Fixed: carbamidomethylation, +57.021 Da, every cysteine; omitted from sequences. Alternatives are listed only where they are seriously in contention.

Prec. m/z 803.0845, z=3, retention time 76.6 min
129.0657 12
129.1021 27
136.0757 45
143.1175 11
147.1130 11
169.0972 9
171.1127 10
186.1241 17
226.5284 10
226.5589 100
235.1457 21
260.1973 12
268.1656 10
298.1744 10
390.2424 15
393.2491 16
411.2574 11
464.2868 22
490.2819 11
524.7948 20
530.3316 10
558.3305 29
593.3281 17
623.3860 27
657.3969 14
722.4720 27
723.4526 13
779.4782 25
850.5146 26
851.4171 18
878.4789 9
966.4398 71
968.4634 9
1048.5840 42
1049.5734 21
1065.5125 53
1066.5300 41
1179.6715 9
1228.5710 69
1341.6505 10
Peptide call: GLGKPAVVGAESIYVDEEEGFLK (confident)
PTMs: none
Monoisotopic mass: 2406.2319 Da
Precursor error: -0.1 ppm
Intensity explained: 64%
Cleavages seen: 14 of 22
From protein: Pyruvate, phosphate dikinase (SAMN02745226_00613, A0A1M7S7Q3)
Protein positions: 467-489
Measured neutral mass: 2406.232 Da
Labelled peaks: 966.4398 y8+, 1228.5710 y10+, 1065.5125 y9+, 136.0757 Imm-Y, 1048.5840 b12-H2O+, 623.3860 b7+, 129.1021 y1-H2O+, 850.5146 b10+, 779.4782 b9+, 464.2868 y4+, 524.7948 b12-H2O++, 851.4171 y7+, 186.1241 int(GK), 593.3281 y5+, 390.2424 b9++, 260.1973 y2+, 129.0657 int(GA), 147.1130 y1+, 143.1175 a2+, 490.2819 b11++, 268.1656 int(PAV), 171.1127 b2+, 1341.6505 y11+, 169.0972 int(PA), 1179.6715 b13+

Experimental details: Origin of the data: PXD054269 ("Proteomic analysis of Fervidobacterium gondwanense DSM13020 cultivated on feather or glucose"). Sample source (organism): Fervidobacterium gondwanense DSM 13020. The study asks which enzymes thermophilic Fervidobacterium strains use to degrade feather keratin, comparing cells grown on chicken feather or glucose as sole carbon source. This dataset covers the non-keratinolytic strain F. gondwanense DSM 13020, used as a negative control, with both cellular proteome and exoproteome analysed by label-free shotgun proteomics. Experimental condition: strain: DSM 13020; genome: CP126501. The enzyme used for digestion was trypsin. The mass spectrometer was Orbitrap Exploris 480.